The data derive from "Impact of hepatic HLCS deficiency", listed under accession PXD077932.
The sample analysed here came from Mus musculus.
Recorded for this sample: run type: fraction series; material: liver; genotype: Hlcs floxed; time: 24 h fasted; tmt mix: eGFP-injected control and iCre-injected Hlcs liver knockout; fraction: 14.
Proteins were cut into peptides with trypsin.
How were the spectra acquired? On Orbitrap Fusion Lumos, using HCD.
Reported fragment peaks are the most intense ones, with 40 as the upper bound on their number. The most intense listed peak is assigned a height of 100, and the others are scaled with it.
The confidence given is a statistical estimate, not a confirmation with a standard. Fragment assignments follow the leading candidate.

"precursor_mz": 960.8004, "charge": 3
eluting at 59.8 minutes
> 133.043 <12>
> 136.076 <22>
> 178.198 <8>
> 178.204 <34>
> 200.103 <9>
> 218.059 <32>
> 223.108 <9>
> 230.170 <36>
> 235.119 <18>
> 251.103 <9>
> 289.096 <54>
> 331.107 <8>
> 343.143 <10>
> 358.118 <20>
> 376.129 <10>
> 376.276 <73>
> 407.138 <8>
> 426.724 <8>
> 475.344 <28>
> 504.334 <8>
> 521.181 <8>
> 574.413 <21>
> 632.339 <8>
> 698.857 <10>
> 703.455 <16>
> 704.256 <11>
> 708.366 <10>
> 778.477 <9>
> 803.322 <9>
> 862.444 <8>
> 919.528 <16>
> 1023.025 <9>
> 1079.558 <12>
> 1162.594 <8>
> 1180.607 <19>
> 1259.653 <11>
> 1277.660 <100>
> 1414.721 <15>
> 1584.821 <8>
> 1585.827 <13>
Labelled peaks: y1 376.276; y2 475.344; y3 574.413; y4 703.455; y6 919.528; y7 1079.558; y8 1180.607; y9 1277.660; y10 1414.721; y12 1584.821; b2 218.059; b3 289.096; b4 376.129; y8-H2O 1162.594; y9-H2O 1259.653; y10-H2O^2+ 698.857; b4-H2O 358.118; b5-H2O 521.181; a1 133.043; int AQ 200.103; int SY-CO 223.108; int HP 235.119; int SY 251.103; int PTC[Carbamidomethyl]SEE 704.256; Y immonium 136.076; tag ion 230.170; y12 isotope 1585.827
ID: C[Carbamidomethyl]GASYAQVMQTVGIHPTC[Carbamidomethyl]SEEVVK[TMT6plex] (99%)
Modified residues: carbamidomethylation on C1, carbamidomethylation on C18 and a TMT 6/10/11-plex tag on K24
Molecular formula: C119[13C]4H199N32[15N]O40S3
Theoretical neutral mass: 2879.3819 Da
Mass error: -0.9 ppm
Matched intensity: 81%
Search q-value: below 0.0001
Protein: Thioredoxin reductase 2, mitochondrial (Txnrd2, Q9JLT4)
Protein's organism: Mus musculus
Measured neutral mass: 2879.379 Da
Order taken from the database: C1-G2, Y5-V12, G13-I14, S19-E20